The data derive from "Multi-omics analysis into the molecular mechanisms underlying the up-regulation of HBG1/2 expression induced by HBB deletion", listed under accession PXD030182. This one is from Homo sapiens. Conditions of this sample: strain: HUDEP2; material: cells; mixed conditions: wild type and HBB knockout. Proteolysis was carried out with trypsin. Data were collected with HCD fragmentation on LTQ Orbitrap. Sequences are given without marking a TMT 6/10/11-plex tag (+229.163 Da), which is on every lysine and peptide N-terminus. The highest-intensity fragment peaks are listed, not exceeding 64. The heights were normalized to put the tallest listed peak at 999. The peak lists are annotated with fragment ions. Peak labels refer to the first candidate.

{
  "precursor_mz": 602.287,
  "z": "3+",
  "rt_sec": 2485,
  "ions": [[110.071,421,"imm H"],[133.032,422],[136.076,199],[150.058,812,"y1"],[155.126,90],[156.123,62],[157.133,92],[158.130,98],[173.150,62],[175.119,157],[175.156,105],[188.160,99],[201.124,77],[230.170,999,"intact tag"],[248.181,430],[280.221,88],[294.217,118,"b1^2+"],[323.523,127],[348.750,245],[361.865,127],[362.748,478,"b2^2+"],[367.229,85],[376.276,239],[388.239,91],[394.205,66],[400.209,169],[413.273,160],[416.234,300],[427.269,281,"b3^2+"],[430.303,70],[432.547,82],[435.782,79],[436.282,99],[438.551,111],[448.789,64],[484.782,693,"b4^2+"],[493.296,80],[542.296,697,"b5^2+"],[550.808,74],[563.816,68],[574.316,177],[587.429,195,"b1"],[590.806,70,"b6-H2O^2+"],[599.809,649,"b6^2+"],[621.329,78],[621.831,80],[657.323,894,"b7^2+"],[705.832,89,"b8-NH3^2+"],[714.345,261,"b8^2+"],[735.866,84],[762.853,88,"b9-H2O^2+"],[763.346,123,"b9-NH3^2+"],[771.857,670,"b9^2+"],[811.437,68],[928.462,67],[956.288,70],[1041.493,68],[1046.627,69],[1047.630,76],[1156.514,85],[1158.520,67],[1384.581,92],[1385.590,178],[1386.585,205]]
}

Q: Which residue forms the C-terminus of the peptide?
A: M = methionine.

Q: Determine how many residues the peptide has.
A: Residue count: 11.

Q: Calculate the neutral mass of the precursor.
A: The expression (m/z − 1.00728) × 3 evaluates to 1803.839 Da.

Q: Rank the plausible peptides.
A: KHEDDDDNDIM (secure, 99%)

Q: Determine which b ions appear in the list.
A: b1, b2, b3, b4, b5, b6, b7, b8 and b9.